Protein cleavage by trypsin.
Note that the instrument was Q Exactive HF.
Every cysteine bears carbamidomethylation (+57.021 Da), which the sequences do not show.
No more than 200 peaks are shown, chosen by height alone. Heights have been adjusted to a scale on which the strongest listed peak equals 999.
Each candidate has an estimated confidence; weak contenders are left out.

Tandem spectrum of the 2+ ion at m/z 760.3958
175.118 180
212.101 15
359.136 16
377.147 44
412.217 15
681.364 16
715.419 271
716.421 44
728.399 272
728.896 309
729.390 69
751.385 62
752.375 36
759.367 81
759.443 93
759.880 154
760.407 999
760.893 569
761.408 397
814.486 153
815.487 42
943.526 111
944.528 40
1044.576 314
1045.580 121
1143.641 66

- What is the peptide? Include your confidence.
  {"GTAM(ox)VTEVGGGQLKR": "very high, 99%"}

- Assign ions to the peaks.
  175.118 y1, 212.101 b3-H2O, 359.136 b4-H2O, 377.147 b4, 412.217 b5-CH4SO, 681.364 y13++, 715.419 y7, 716.421 y7 isotope, 728.399 precursor-CH4SO++, 728.896 precursor-CH4SO++ isotope, 751.385 precursor-H2O++, 814.486 y8, 815.487 y8 isotope, 943.526 y9, 944.528 y9 isotope, 1044.576 y10, 1045.580 y10 isotope, 1143.641 y11

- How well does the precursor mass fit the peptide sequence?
  With a calculated m/z of 760.3985, the error comes to -3.5 ppm.

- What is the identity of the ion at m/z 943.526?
  Ion: y9. m/z: 943.526. Corresponds to the last 9 residues (EVGGGQLKR), charge 1+.

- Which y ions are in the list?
  y1, y7, y8, y9, y10, y11 and y13.